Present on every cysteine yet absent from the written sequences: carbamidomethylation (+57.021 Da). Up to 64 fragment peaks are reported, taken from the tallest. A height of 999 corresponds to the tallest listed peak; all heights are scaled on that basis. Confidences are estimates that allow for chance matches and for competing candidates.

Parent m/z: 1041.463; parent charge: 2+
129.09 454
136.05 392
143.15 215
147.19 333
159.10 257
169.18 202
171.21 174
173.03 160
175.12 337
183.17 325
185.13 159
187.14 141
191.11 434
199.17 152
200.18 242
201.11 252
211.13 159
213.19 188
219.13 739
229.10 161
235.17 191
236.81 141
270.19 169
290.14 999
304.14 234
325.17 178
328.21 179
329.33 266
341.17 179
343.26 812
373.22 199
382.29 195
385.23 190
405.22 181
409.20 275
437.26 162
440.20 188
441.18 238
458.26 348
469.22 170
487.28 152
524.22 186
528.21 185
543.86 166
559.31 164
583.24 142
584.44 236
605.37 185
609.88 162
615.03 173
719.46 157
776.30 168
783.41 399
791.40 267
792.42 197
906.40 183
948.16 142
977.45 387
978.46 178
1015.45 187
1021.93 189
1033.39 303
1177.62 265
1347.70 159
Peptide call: SMAFYASM[+15.9949]SIADGEFDPVK
Conf.: 0.99
Modifications: oxidation on M8; Backbone bonds with an ion: 11 of 18; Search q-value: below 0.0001; Organism: Mycolicibacterium smegmatis; Measured neutral mass: 2080.911 Da
Peak assignments: 129.09 is y1-H2O, 136.05 is immonium Y, 147.19 is y1, 191.11 is a2, 201.11 is b2-H2O, 219.13 is b2, 290.14 is b3, 325.17 is y3-H2O, 343.26 is y3, 409.20 is a4, 437.26 is b4, 458.26 is y4, 605.37 is y5, 791.40 is y7, 906.40 is y8, 977.45 is y9, 978.46 is y9 13C, 1033.39 is precursor-NH3 2+, 1177.62 is y11

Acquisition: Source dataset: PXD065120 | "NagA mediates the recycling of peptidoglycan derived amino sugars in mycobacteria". The biological material was derived from Mycolicibacterium smegmatis. Conditions of this sample: material: whole cells; medium: Middlebrook 7H9; time: mid-exponential phase (OD600 0.8); genotype: wild type. Digestion was done with trypsin. The instrument was Orbitrap Fusion. Low-resolution MS/MS; allow 0.5 m/z on fragment masses.